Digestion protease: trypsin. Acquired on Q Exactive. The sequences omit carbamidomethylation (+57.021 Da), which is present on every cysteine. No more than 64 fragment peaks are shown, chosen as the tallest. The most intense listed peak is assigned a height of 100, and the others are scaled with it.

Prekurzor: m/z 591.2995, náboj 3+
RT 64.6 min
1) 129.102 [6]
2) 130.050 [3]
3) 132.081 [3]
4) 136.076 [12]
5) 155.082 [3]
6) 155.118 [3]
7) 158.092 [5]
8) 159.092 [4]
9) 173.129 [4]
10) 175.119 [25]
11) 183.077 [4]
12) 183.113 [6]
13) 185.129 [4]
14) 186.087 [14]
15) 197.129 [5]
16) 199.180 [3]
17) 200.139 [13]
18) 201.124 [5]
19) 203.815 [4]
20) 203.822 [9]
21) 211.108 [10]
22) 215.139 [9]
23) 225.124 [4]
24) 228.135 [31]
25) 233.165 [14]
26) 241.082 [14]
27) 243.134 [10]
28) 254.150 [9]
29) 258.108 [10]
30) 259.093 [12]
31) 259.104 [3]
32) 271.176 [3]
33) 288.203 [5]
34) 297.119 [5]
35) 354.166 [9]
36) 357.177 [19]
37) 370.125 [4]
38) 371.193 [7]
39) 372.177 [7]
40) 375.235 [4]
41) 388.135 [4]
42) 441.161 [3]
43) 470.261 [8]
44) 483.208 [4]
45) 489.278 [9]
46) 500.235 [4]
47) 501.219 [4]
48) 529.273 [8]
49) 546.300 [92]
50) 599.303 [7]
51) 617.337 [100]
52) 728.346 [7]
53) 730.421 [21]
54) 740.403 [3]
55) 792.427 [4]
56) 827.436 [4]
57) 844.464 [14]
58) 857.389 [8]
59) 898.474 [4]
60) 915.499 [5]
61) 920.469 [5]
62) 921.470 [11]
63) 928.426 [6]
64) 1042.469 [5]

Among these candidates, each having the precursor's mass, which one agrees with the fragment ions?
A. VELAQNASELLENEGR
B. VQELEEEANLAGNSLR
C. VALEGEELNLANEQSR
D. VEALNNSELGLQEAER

Answer: B, VQELEEEANLAGNSLR. Looking at matched b and y ions, we get 1 for A, 17 for B, 4 for C and 4 for D.

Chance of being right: 99%
Interpreted peaks:
158.09 y1-17
173.13 internal-SL-28
175.12 y1
183.11 internal-SL-18
185.13 internal-LA
186.09 internal-AN
200.14 a2
201.12 internal-SL
211.11 b2-17
215.14 internal-EL-28
225.12 internal-EL-18
228.14 b2
241.08 internal-EE-18
243.13 internal-EL
258.11 internal-QE
259.09 internal-EE
259.10 internal-GNS
271.18 y2-17
288.20 y2
354.17 internal-ELE-18
357.18 b3
370.13 internal-EEE-18
371.19 internal-QEL
372.18 internal-ELE
375.24 y3
388.14 internal-EEE
470.26 b4
489.28 y4
500.24 internal-QELE
501.22 internal-ELEE
529.27 y5-17
546.30 y5
599.30 b5
617.34 y6
728.35 b6
730.42 y7
827.44 y8-17
844.46 y8
857.39 b7
898.47 y9-17
915.50 y9
928.43 b8
1042.47 b9